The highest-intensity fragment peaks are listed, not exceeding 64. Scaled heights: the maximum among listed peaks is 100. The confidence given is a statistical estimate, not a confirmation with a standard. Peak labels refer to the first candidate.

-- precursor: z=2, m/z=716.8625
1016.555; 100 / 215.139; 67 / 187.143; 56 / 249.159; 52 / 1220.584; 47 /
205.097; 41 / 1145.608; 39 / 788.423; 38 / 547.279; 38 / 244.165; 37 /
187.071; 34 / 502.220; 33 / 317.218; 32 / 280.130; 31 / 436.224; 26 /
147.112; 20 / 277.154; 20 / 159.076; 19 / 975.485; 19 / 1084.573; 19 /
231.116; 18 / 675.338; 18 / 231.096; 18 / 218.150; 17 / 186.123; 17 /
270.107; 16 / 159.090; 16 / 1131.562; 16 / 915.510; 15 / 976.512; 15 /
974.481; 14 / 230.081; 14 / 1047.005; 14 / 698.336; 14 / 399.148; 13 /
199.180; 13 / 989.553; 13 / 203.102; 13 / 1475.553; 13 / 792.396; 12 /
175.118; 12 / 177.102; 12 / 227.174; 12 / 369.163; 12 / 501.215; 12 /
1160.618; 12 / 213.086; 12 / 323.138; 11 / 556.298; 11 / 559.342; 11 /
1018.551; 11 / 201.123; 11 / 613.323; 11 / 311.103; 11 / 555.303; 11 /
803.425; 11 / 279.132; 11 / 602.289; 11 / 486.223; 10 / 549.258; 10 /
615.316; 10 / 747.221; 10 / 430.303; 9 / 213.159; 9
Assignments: 147.112 = y1 +K, 218.150 = y2 +A, 317.218 = y3 +V, 430.303 = y4 +L, 559.342 = y5 +E, 915.510 = y8 +DLQ, 1016.555 = y9 +T, 1145.608 = y10 +E, 187.071 = b2 +DA, 201.123 = y2-NH3, 615.316 = y11-NH3^2, 270.107 = b3-H2O, 399.148 = b4-H2O, 159.076 = a2
Match: DATETDLQELVAK - confident, 99%
Elemental formula: C60H101N15O25
Precursor mass error: +0.8 ppm
Matched intensity: 26%
Bond coverage: 9 of 12
Source protein: Vitamin D-binding protein (GC, Q3MHN5)
Position in protein: 431-443
Cleavage: one end was not made by the enzyme

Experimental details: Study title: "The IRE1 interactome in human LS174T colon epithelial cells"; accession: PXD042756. The sample was sourced from Homo sapiens. Experimental condition: strain: LS174T; material: colon epithelial cell line. Proteins were cut into peptides with trypsin. Instrument = Q Exactive. These are deconvoluted peaks, so an ion of higher charge, the precursor included, can appear at its 1+ m/z.